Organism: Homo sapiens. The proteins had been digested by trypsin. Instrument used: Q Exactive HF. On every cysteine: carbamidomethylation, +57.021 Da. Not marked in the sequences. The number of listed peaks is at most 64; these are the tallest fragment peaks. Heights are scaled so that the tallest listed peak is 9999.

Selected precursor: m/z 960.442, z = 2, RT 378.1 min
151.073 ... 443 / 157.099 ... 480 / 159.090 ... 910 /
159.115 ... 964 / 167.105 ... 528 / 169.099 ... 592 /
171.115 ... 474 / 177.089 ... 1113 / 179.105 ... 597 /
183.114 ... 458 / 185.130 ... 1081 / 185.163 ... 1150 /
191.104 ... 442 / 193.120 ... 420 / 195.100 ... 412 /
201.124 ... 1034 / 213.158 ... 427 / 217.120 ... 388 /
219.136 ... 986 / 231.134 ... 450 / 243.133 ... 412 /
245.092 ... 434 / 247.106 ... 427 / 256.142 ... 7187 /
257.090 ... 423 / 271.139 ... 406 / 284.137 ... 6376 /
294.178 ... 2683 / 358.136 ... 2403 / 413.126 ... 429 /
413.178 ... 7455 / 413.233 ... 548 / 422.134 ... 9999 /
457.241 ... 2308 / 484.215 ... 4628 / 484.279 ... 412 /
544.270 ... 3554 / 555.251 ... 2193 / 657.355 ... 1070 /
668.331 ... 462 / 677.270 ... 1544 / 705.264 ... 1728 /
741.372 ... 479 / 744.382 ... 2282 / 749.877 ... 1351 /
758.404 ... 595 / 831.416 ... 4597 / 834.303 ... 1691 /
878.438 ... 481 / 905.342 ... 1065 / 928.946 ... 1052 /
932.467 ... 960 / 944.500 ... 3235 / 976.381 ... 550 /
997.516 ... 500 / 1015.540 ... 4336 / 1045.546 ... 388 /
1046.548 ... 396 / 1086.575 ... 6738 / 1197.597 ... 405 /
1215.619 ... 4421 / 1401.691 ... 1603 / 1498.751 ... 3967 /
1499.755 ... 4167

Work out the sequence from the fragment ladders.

Converting the precursor at m/z 960.442 (2+) to neutral mass gives 1918.869 Da.

y ladder, read from the C-terminal end, beginning with water plus a proton (19.018):
y2 294.178: +275.160 = a gap that fits F + K (order open)
y3 457.241: +163.063 = Y
y4 544.270: +87.029 = S
y5 657.355: +113.085 = L/I
y6 744.382: +87.027 = S
y7 831.416: +87.034 = S
y8 944.500: +113.084 = L/I
y9 1015.540: +71.040 = A
y10 1086.575: +71.035 = A
y11 1215.619: +129.044 = E
y12 1401.691: +186.072 = W
y13 1498.751: +97.060 = P
Step from the last y ion to MH+: 421.13 = unidentified residues

b ladder, read from the N-terminal end, beginning with a proton (1.007):
b? 422.134: +421.127 = unidentified residues
b? 705.264: +283.130 = a gap that fits P + W (order open)
b? 834.303: +129.039 = E
b? 905.342: +71.039 = A
b? 976.381: +71.039 = A

Combined: (421.127 Da)PWEAALSSLSY(275.160 Da). These steps give only the mass of each gap. Each L may be isoleucine.

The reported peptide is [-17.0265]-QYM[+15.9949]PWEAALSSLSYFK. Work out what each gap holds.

[-17.0265]-QYM[+15.9949] weighs 421.131, for the gap of 421.127.
FK weighs 275.163, for the gap of 275.160.
Total: 1918.881 Da calculated, 1918.869 Da from the precursor.

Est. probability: 90%
Ion assignments: 294.178 [y_2], 457.241 [y_3], 544.270 [y_4], 657.355 [y_5], 744.382 [y_6], 831.416 [y_7], 944.500 [y_8], 1015.540 [y_9], 1086.575 [y_10], 1215.619 [y_11], 1401.691 [y_12], 1498.751 [y_13], 749.877 [y_13 2+], 422.134 [b_3], 705.264 [b_5], 834.303 [b_6], 905.342 [b_7], 976.381 [b_8], 1197.597 [y_11-H2O], 257.090 [b_2-H2O], 358.136 [b_3-CH4SO], 247.106 [a_2], 677.270 [a_5], 245.092 [int(M[+15.9949]P)], 256.142 [int(PW-CO)], 284.137 [int(PW)], 413.178 [int(PWE)], 484.215 [int(PWEA)], 555.251 [int(PWEAA)], 668.331 [int(PWEAAL)], 159.090 [imm(W)], 1499.755 [y_13 13C]